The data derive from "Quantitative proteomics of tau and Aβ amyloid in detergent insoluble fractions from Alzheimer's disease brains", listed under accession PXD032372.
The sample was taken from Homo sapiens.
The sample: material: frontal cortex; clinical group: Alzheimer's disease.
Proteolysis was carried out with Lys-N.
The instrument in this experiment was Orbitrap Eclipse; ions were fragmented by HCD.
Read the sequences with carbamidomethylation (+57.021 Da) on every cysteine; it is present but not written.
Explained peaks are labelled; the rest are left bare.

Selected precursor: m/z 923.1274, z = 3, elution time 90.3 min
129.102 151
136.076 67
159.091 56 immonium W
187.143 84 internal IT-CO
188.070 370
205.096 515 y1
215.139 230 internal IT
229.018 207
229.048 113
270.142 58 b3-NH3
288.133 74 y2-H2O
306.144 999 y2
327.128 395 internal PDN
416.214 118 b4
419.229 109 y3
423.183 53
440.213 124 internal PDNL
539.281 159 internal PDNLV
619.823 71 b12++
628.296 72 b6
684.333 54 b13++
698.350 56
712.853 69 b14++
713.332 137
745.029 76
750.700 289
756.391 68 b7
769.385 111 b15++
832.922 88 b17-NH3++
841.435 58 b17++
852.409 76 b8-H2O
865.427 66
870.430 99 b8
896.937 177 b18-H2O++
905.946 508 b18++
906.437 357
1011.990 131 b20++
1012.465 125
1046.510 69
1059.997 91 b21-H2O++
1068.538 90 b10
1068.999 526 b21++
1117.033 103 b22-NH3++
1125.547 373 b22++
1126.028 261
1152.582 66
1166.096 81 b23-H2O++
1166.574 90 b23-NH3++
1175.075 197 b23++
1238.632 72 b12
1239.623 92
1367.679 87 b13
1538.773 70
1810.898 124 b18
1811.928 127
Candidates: {"KASEPDKNPTAVEGLGSEPDNLVITW": "99%"}
PTMs: none
Error: -3.9 ppm
Bonds covered: 17 of 25
From protein: Neuronal cell adhesion molecule (NRCAM, Q92823)
Location: 742-767
Species: Homo sapiens
Neutral mass: 2766.360 Da